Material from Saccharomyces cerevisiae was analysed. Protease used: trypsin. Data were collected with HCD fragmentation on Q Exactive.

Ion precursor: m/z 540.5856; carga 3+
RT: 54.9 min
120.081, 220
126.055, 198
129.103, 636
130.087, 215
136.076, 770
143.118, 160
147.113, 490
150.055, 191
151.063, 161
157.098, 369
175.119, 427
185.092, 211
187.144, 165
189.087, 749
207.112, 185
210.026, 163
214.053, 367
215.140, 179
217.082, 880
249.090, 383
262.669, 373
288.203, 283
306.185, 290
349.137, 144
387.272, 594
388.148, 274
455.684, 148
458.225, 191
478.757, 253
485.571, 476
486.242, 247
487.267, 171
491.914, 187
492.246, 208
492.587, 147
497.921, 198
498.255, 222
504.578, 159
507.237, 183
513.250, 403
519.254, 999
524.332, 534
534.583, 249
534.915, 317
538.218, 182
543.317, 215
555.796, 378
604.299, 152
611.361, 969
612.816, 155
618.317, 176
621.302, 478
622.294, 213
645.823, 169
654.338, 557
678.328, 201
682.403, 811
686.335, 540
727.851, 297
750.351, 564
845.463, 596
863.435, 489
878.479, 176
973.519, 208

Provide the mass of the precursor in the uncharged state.
1618.735 Da. Working: subtract the proton mass 1.00728 from the m/z, then multiply by 3.

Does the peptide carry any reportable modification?
Yes, this peptide carries oxidation on M2 and oxidation on M3.

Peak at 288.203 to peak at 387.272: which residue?
They sit 99.069 apart, and that matches valine (V) (residue mass 99.068).

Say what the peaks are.
136.08 = immonium Y; 175.12 = y1; 185.09 = b2-CH4SO; 249.09 = b2; 262.67 = y4 2+; 288.20 = y2; 306.19 = y5 2+; 387.27 = y3; 388.15 = b6 2+; 478.76 = y8-NH3 2+; 487.27 = y8 2+; 519.25 = precursor-CH4SO 3+; 524.33 = y4; 534.58 = precursor-H2O 3+; 534.92 = precursor-NH3 3+; 555.80 = y9 2+; 604.30 = y10-NH3 2+; 611.36 = y5; 612.82 = y10 2+; 654.34 = y11-CH4SO 2+; 682.40 = y6; 686.34 = y11 2+; 845.46 = y7; 973.52 = y8

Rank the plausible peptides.
TM(+15.99)M(+15.99)NHQYASHVLR
Reliability: 0.99

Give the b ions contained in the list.
b2 and b6.

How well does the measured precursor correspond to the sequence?
Expected m/z 540.5854; deviation +0.3 ppm.

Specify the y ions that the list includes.
y1, y2, y3, y4, y5, y6, y7, y8, y9, y10 and y11.